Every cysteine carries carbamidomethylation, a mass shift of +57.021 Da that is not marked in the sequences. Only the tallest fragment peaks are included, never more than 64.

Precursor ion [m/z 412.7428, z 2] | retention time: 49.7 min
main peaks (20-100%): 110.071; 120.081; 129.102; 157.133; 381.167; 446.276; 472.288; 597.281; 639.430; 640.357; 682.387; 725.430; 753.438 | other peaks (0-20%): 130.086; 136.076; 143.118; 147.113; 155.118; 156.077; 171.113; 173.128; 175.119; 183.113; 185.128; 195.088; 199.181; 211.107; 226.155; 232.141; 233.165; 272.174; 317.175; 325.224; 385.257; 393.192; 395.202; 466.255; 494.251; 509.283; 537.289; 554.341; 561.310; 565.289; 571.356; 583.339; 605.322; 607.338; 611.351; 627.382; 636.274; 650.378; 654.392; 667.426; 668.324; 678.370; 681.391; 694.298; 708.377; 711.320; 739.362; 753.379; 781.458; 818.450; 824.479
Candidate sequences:
1. ALGHWIK (prob. 95%)
Mods: none
Elemental formula: C40H61N11O8
Calculated mass: 823.4705 Da
Share of listed intensity explained: 38%
Cleavages seen: 6 of 6
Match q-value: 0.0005
Neutral mass: 823.471 Da
Order not fixed by the main ion series: none
Marked peaks: 147.11 -> y1 +K, 446.28 -> y3 +WI, 583.34 -> y4 +H, 640.36 -> y5 +G, 753.44 -> y6 +L, 185.13 -> b2 +AL, 565.29 -> b5 +GHW, 678.37 -> b6 +I, 129.10 -> y1-H2O, 130.09 -> y1-NH3, 157.13 -> a2, 537.29 -> a5, 650.38 -> a6, 824.48 -> precursor, 381.17 -> int(GHW), 494.25 -> int(LGHW), 110.07 -> imm H

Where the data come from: The peptides come from proteins digested with trypsin. Note that the instrument was Orbitrap Exploris 480.